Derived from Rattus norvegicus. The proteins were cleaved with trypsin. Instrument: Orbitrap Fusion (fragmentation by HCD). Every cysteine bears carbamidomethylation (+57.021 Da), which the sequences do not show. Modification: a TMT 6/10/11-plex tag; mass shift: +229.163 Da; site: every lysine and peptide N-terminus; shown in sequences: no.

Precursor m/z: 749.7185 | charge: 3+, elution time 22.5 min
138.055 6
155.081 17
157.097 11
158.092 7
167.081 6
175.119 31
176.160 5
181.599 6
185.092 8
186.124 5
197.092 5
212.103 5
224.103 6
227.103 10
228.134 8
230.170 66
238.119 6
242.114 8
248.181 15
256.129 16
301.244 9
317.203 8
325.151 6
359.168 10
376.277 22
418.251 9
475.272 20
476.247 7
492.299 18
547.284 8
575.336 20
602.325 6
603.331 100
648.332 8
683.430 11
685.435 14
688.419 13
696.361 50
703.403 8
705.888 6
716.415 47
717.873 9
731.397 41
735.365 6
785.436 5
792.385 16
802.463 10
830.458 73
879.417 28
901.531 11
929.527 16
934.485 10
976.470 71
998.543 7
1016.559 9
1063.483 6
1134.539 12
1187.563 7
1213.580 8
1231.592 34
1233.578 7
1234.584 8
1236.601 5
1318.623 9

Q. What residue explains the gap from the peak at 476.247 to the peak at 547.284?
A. Difference 71.037, in line with alanine (A) (residue mass 71.037).

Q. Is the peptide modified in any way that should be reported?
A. No, none to report.

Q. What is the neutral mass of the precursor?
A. 2246.134 Da [(m/z − 1.00728) × 3].

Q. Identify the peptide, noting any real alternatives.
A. {"STGQLNVSPGTPSGSTATAER": "99%"}

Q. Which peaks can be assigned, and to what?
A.
mz,ion
175.119,y1
476.247,y4
547.284,y5
648.332,y6
735.365,y7
792.385,y8
879.417,y9
976.470,y10
1134.539,y12
1231.592,y13
1318.623,y14
317.203,b1
418.251,b2
475.272,b3
603.331,b4
716.415,b5
830.458,b6
929.527,b7
1016.559,b8
158.092,y1-NH3
1213.580,y13-H2O
998.543,b8-H2O
575.336,a4
688.419,a5
802.463,a6
901.531,a7
155.081,internal PG
157.097,internal SP-CO
167.081,internal SP-H2O
185.092,internal SP
224.103,internal SPG-H2O
228.134,internal LN
238.119,internal PGT-H2O
242.114,internal SPG
256.129,internal PGT
230.170,whole tag

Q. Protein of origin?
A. FRY microtubule binding protein (Fry, A0A096MKB4), residues 1999 to 2019; it is shared, with other genes numbering 1.

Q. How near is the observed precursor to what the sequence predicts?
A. -0.2 ppm, based on a calculated m/z of 749.7187.

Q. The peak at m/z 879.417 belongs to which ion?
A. What appears at m/z 879.417 is y9, namely the last 9 residues (SGSTATAER), charge 1+.